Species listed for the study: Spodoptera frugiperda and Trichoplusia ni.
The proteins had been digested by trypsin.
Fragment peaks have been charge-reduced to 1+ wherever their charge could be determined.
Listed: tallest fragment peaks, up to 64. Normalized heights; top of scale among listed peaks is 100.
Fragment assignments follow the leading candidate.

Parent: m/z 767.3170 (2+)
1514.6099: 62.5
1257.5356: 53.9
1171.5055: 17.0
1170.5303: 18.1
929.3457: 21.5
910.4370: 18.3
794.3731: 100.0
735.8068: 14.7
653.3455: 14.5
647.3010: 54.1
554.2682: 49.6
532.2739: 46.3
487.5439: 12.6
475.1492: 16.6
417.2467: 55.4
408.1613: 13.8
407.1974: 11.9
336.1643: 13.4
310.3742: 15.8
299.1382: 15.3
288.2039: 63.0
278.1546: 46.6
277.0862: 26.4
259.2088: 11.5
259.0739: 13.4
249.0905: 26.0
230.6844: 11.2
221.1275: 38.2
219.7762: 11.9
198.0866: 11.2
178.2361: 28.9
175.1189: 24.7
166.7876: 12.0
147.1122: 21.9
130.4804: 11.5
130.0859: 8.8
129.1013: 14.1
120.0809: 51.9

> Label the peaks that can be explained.
147.1122 -> y1 +K, 278.1546 -> y2 +M, 407.1974 -> y3 +E, 554.2682 -> y4 +F, 653.3455 -> y5 +V, 910.4370 -> y7 +EQ, 1170.5303 -> y9 +EM, 1257.5356 -> y10 +S, 277.0862 -> b2 +M[+15.9949]E, 129.1013 -> y1-H2O, 130.0859 -> y1-NH3, 259.0739 -> b2-H2O, 475.1492 -> b4-H2O, 249.0905 -> a2, 408.1613 -> FEM internal, 120.0809 -> immonium F

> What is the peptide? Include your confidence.
* M[+15.9949]ESEMEQVFEMK, 99%

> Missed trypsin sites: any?
Zero.